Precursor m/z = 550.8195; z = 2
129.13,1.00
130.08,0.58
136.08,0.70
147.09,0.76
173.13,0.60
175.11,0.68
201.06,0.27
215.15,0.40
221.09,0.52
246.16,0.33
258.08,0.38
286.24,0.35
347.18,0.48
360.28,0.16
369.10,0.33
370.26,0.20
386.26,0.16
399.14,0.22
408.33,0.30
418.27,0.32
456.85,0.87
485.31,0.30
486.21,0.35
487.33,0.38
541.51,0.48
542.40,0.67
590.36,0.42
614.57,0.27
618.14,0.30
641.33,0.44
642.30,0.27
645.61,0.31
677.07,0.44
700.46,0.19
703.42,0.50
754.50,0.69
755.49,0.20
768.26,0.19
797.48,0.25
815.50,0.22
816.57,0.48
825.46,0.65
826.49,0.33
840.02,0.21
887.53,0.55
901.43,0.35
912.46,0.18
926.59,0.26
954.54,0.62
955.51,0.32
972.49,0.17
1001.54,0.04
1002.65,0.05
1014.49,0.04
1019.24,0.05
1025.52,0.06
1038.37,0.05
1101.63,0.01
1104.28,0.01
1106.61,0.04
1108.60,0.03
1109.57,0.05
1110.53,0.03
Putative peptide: RIEELLAEK [65%]
Fragment ions:
y1	147.09
y3	347.18
b3	399.14
b5	641.33
b6	754.50
b7	825.46
b8	954.54
a1	129.13
a7	797.48
y8-18 or a8	926.59
precursor-18(2+)	541.51
b6+i	755.49
b7+i	826.49
b8+i	955.51

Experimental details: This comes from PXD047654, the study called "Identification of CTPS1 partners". Source species: Homo sapiens. Enzymatic digestion was performed using trypsin. Fragmentation by HCD; spectra measured on Orbitrap Fusion. Fragment masses are of low resolution, good to about 0.5 m/z.